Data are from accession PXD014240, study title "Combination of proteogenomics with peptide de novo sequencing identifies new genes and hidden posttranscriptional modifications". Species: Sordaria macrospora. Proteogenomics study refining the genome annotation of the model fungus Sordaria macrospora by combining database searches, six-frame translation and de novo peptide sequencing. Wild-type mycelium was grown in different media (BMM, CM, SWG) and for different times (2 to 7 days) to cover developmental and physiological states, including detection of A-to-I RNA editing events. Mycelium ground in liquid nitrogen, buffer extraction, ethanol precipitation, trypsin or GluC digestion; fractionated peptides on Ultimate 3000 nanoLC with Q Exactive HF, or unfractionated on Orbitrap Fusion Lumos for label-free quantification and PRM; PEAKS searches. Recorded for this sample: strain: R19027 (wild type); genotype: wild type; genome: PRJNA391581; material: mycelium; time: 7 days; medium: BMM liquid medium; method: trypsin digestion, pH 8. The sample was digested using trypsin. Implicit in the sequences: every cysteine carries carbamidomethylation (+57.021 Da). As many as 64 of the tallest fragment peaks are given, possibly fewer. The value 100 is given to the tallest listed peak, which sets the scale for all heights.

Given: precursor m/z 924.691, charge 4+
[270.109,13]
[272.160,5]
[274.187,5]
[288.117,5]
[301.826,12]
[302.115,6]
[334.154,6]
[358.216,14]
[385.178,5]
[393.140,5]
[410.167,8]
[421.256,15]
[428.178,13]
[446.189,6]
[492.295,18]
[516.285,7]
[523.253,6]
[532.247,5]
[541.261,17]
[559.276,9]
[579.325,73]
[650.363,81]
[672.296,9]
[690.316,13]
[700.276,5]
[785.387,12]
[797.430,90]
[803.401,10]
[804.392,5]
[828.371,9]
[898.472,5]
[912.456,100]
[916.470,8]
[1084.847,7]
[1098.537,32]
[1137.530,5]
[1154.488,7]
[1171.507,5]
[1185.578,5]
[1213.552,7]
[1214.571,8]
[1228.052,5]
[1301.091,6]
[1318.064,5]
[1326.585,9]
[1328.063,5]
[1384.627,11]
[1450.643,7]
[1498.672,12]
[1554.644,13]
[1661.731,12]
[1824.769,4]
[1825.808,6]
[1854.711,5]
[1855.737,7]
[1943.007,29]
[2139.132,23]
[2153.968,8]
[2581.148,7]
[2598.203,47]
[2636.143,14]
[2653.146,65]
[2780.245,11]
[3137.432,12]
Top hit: GTESALMIIKPTADDAEKYYNGNDWDFASAFVR (high, 99%)
Molecular formula: C165H243N41O54S; Calculated monoisotopic mass: 3694.7250 Da; Matched intensity: 66%; Cleavages seen: 18 of 32; Observed mass: 3694.735 Da
Fragment matches:
  270.109 b3-H2O
  272.160 int. SAL
  274.187 y2
  288.117 b3
  302.115 int. DW
  358.216 int. LMI
  421.256 y3
  428.178 b5-H2O
  446.189 b5
  492.295 y4
  541.261 b6-H2O
  559.276 b6
  579.325 y5
  650.363 y6
  672.296 b7-H2O
  690.316 b7
  785.387 b8-H2O
  797.430 y7
  803.401 b8
  898.472 b9-H2O
  912.456 y8
  1098.537 y9
  1318.064 y23-NH3²⁺
  1326.585 y23²⁺
  1384.627 y12
  1498.672 y13
  1661.731 y14
  2598.203 b24
  2780.245 y24